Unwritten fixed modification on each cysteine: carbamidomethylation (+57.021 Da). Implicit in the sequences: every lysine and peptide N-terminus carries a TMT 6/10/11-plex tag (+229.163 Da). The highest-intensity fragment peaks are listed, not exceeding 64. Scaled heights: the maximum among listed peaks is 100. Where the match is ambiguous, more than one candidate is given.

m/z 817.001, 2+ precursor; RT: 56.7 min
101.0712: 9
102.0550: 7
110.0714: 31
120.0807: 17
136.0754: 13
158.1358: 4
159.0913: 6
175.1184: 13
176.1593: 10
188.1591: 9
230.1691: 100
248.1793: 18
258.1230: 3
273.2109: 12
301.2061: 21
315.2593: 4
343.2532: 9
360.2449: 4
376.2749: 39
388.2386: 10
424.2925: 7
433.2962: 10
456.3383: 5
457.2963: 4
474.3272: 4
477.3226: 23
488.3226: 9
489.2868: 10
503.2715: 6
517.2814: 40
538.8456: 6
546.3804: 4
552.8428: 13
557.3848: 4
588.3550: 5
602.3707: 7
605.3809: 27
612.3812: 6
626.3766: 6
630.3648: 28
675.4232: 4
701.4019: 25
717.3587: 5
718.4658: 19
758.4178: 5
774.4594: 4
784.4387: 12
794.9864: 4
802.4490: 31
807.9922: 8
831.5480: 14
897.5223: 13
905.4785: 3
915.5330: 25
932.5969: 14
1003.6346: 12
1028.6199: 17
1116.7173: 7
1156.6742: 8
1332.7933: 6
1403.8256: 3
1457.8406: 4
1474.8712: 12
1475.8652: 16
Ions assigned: y1 = 376.2749; y2 = 477.3226; y3 = 605.3809; y4 = 718.4658; y5 = 831.5480; y6 = 932.5969; y7 = 1003.6346; y8 = 1116.7173; y10 = 1332.7933; b1 = 301.2061; b2 = 388.2386; b3 = 517.2814; b4 = 630.3648; b5 = 701.4019; b6 = 802.4490; b7 = 915.5330; b8 = 1028.6199; b9 = 1156.6742; y3-17 = 588.3550; b6-18 = 784.4387; b7-18 = 897.5223; a1 = 273.2109; a2 = 360.2449; a3 = 489.2868; a4 = 602.3707; a6 = 774.4594; prec-18^2 = 807.9922; immonium Q = 101.0712; immonium E = 102.0550; cleaved tag = 230.1691
Proposed sequence: ASELATLIQTK
P(correct): 99%
Close rivals: none
Modified residues: only the fixed ones; Theoretical neutral mass: 1631.9864 Da; Cleavages seen: 10 of 10; Protein match: Supervillin (SVIL, O95425); Species: Homo sapiens; Measured neutral mass: 1631.987 Da

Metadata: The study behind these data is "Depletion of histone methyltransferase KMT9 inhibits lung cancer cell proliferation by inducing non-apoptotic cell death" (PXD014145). Sample organism: Homo sapiens. Sample details: strain: A549; material: cells; time: 3 days after transfection; medium: DMEM with 10% fetal calf serum; mixed conditions: siControl and siKMT9alpha knock-down, 4 replicates each. Enzyme: trypsin. Fragmentation: HCD; instrument: Q Exactive.